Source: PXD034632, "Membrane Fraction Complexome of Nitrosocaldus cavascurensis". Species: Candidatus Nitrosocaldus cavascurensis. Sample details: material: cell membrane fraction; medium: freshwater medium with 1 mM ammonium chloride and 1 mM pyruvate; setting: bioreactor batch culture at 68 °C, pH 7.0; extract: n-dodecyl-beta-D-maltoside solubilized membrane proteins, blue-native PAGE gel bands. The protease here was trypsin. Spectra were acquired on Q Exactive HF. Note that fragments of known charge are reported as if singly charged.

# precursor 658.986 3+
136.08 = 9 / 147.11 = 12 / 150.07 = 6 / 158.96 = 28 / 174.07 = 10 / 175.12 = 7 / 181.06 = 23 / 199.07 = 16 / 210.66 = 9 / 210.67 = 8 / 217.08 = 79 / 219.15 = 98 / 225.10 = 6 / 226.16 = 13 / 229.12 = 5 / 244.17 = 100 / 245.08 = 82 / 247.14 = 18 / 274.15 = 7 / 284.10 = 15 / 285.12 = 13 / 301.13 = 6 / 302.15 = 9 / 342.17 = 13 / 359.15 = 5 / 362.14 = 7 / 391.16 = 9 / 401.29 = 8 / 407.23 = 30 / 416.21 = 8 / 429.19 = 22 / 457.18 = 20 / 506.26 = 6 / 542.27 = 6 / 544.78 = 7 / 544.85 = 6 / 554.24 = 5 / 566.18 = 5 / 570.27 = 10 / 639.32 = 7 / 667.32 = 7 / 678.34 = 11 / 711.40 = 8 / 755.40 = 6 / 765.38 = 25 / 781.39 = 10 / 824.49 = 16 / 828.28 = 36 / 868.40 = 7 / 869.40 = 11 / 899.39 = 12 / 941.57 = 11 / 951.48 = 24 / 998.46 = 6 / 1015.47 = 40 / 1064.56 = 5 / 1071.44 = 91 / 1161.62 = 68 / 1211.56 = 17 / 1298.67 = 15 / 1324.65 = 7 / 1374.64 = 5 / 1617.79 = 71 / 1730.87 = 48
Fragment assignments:
y1: 147.11
y2: 244.17
y3: 407.23
y6: 678.34
y7: 765.38
y9: 951.48
y10: 1064.56
y11: 1161.62
y12: 1298.67
y15: 1617.79
y16: 1730.87
b2: 245.08
y2-H2O: 226.16
a2: 217.08
internal SGVD: 359.15
internal GFDH: 457.18
imm Y: 136.08
Sequences that fit:
- DELGFDHPISVSGVDYPK	99%
Modified residues: none
Formula: C89H131N21O30
Calculated mass: 1973.9371 Da
Share of listed intensity explained: 47%
Source protein: NADH dehydrogenase (NCAV_0266, A0A2K5AP93)
Species: Candidatus Nitrosocaldus